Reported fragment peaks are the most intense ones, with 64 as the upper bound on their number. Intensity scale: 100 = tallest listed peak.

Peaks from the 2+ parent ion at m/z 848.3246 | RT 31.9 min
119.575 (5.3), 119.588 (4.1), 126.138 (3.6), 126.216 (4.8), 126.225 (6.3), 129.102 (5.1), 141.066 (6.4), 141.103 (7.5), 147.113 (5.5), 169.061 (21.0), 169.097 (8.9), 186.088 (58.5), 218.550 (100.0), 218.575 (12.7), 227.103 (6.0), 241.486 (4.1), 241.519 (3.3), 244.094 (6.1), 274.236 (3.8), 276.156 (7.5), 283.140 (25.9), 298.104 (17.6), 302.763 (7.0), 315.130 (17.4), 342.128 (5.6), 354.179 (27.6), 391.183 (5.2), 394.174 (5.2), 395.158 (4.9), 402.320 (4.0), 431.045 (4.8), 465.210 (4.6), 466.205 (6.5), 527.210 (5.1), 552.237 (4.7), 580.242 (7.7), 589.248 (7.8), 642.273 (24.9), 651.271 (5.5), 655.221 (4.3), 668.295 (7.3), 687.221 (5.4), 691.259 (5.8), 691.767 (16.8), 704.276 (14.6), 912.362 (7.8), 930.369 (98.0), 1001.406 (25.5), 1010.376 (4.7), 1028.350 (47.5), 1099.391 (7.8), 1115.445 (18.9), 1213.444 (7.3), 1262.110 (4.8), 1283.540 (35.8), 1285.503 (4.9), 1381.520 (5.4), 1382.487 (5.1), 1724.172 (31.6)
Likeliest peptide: ANEPANAPEDS(+79.97)EDEK - very high
Formula: C64H99N18O34P
Precursor mass error: +2.2 ppm
Explained intensity: 68%
Bonds covered: 9 of 14
Protein: Hsc70-interacting protein 2 (HIP-R, Q86DS1)
Protein positions: 70-84
Precursor neutral mass: 1694.635 Da
Labelled peaks: y1 = 147.113, y2 = 276.156, y3 = 391.183, y5 = 687.221, y8 = 1028.350, y9 = 1099.391, y10 = 1213.444, y12 = 1381.520, y12++ = 691.259, b2 = 186.088, b3 = 315.130, b7 = 668.295, y1-H2O = 129.102, y5-H3PO4 = 589.248, y6-H3PO4 = 704.276, y8-H3PO4 = 930.369, y9-H3PO4 = 1001.406, y10-H3PO4 = 1115.445, y12-H3PO4 = 1283.540, y12-H3PO4++ = 642.273, b2-NH3 = 169.061, b3-NH3 = 298.104, b4-H2O = 394.174, b4-NH3 = 395.158, b5-H2O = 465.210, b6-NH3 = 580.242, b7-NH3 = 651.271, int PA-CO = 141.103, int PA = 169.097, int EP = 227.103, int NE = 244.094, int PAN = 283.140, int PED = 342.128, int PANA = 354.179

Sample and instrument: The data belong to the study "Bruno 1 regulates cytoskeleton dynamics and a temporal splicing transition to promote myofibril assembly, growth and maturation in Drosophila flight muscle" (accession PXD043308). The sample is from Drosophila melanogaster. Recorded for this sample: material: flight muscle. Enzyme used for proteolysis: trypsin. Fragmentation was carried out by HCD, with Q Exactive HF as the instrument.